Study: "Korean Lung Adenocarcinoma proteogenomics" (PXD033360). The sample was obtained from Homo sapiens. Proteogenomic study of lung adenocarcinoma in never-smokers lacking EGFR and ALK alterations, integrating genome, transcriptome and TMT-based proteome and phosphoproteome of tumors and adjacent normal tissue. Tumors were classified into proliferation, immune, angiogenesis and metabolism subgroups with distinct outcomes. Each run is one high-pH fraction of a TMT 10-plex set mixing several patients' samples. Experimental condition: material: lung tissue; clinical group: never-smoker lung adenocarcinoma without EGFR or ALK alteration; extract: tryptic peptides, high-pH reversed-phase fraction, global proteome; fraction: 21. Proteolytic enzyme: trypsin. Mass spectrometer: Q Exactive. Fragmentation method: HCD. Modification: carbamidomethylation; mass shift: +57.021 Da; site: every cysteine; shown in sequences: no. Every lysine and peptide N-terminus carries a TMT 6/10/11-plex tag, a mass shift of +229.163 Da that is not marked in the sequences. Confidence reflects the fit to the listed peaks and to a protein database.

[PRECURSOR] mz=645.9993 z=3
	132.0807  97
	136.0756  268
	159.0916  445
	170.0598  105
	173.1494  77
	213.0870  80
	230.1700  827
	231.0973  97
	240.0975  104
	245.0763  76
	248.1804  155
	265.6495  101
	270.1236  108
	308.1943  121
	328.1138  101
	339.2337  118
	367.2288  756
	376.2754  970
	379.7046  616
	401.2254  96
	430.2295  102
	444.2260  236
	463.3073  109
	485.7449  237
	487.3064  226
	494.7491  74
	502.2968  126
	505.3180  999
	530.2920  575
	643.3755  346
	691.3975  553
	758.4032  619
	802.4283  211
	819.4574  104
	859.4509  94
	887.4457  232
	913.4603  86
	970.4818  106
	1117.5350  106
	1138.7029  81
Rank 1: HYLDETEQWEK
Confidence in the match: firm
Mods: only the fixed ones
Molecular formula: C82[13C]8H132N18[15N]2O27
Precursor mass error: -1.0 ppm
Intensity explained: 88%
Cleavages seen: 10 of 10
Cleavage: one end was not made by the enzyme
Interpreted peaks: y1 = 376.28; y2 = 505.32; y3 = 691.40; y4 = 819.46; b1 = 367.23; b2 = 530.29; b2^2 = 265.65; b3 = 643.38; b4 = 758.40; b4^2 = 379.70; b5 = 887.45; b5^2 = 444.23; b6^2 = 494.75; b7 = 1117.54; y2-H2O = 487.31; y4-NH3 = 802.43; y4-H2O^2 = 401.23; b6-H2O = 970.48; b6-H2O^2 = 485.74; a1 = 339.23; a2 = 502.30; a5 = 859.45; internal-ET-H2O = 213.09; internal-ET = 231.10; internal-DE = 245.08; immonium Y = 136.08; immonium W = 159.09; cleaved tag = 230.17